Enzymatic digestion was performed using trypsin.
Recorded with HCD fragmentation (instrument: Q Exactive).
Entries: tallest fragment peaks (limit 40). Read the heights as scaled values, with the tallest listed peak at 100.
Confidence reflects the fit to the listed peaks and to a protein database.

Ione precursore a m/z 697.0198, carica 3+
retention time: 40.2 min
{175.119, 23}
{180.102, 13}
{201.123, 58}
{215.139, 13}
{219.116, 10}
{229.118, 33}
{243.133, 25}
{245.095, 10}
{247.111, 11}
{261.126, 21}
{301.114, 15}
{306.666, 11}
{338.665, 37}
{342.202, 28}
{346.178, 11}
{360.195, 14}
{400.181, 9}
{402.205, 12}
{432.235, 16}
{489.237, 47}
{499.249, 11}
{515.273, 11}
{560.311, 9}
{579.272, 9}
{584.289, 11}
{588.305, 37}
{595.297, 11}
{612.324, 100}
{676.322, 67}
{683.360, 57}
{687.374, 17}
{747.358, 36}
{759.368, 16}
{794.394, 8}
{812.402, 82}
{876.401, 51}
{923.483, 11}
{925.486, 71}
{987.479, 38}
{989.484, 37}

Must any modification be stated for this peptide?
Yes. To be listed: oxidation on M4 and oxidation on M15.

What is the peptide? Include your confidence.
DILM(ox)VVGNEIIEAPM(ox)AWR (99%)

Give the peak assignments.
y1+ = 175.119, a2+ = 201.123, int(EI-CO) = 215.139, int(M(ox)V-CO) = 219.116, b2+ = 229.118, int(EI) = 243.133, int(PM(ox)) = 245.095, int(M(ox)V) = 247.111, int(LM(ox)) = 261.126, int(GNE) = 301.114, y5-CH4SO++ = 306.666, y5++ = 338.665, b3+ = 342.202, int(M(ox)VV) = 346.178, int(LM(ox)V) = 360.195, int(VGNE) = 400.181, y3+ = 432.235, b4+ = 489.237, y4-CH4SO+ = 515.273, a5+ = 560.311, y4+ = 579.272, b5+ = 588.305, y5-CH4SO+ = 612.324, y5+ = 676.322, y6-CH4SO+ = 683.360, b6+ = 687.374, y6+ = 747.358, y7-CH4SO+ = 812.402, y7+ = 876.401, b9-CH4SO+ = 923.483, y8-CH4SO+ = 925.486, b9+ = 987.479, y8+ = 989.484